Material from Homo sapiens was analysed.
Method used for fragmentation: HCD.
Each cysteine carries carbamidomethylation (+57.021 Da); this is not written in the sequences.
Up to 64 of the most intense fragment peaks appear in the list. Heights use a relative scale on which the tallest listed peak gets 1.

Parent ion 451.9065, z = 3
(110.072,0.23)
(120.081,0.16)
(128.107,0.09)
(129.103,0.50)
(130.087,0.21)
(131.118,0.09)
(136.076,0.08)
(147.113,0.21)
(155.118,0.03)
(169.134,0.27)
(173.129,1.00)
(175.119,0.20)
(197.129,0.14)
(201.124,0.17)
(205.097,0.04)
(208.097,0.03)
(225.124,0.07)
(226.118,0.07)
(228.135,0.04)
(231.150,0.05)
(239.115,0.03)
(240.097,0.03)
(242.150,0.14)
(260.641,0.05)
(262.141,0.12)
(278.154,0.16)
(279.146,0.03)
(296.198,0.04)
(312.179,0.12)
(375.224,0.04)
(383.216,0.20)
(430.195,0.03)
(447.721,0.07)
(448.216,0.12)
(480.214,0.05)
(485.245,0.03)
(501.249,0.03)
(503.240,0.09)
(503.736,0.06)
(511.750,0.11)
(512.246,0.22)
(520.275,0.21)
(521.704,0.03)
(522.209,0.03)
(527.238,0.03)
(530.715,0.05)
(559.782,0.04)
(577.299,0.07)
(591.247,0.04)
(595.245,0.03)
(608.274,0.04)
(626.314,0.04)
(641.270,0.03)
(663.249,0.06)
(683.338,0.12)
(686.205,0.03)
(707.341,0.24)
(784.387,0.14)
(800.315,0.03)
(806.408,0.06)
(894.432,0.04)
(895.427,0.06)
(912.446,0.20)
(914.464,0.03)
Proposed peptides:
#1 TVLQQTYHAHR	high, 99%
Formula: C59H92N20O17
Precursor error: +2.0 ppm
Intensity explained: 50%
Residues the ladder does not order: T1-V2, L3-Q4
Interpreted peaks: 110.072 [Imm-H]; 136.076 [Imm-Y]; 173.129 [a2]; 175.119 [y1]; 201.124 [b2]; 242.150 [int(LQ)]; 260.641 [y4^2+]; 296.198 [b3-H2O]; 312.179 [y2]; 383.216 [y3]; 447.721 [y7-H2O^2+]; 448.216 [y7-NH3^2+]; 511.750 [y8-H2O^2+]; 512.246 [y8-NH3^2+]; 520.275 [y4]; 577.299 [y9^2+]; 683.338 [y5]; 784.387 [y6]; 894.432 [y7-H2O]; 895.427 [y7-NH3]; 912.446 [y7]